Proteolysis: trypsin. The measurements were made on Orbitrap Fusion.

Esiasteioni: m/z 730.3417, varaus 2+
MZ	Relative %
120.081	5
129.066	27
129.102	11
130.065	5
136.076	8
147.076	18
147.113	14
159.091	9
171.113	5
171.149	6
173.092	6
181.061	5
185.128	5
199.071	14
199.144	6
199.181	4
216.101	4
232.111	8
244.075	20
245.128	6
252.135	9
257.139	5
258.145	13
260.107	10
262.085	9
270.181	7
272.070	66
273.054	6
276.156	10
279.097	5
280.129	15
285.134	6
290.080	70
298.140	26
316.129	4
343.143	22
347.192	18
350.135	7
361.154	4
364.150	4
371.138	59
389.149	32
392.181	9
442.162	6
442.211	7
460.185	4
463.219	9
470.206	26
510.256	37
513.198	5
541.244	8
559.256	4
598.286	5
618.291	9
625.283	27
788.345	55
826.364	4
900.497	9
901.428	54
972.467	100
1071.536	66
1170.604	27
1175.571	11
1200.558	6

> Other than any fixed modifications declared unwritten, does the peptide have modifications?
Yes, this peptide carries carbamidomethylation on C2.

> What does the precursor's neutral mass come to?
Multiplying (m/z − 1.00728) by 2 gives a neutral mass of 1458.669 Da.

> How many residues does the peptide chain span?
12 residues long.

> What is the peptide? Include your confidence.
EC[Carbamidomethyl]VVALYDYAEK, 99%

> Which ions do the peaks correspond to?
147.113 -> y1 +K, 276.156 -> y2 +E, 347.192 -> y3 +A, 510.256 -> y4 +Y, 625.283 -> y5 +D, 788.345 -> y6 +Y, 901.428 -> y7 +L, 972.467 -> y8 +A, 1071.536 -> y9 +V, 1170.604 -> y10 +V, 290.080 -> b2 +EC[Carbamidomethyl], 389.149 -> b3 +V, 559.256 -> b5 +VA, 129.102 -> y1-H2O, 258.145 -> y2-H2O, 442.211 -> y7-H2O++, 272.070 -> b2-H2O, 371.138 -> b3-H2O, 470.206 -> b4-H2O, 541.244 -> b5-H2O, 262.085 -> a2, 361.154 -> a3, 171.113 -> int VA, 171.149 -> int VV-CO, 185.128 -> int AL, 199.144 -> int VV, 232.111 -> int C[Carbamidomethyl]V-CO, 260.107 -> int C[Carbamidomethyl]V, 270.181 -> int VVA, 279.097 -> int YD, 350.135 -> int DYA, 364.150 -> int YAE, 392.181 -> int LYD, 442.162 -> int YDY, 463.219 -> int ALYD, 513.198 -> int YDYA, 136.076 -> Imm-Y

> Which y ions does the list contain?
y1, y2, y3, y4, y5, y6, y7, y8, y9 and y10.

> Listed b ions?
b2, b3 and b5.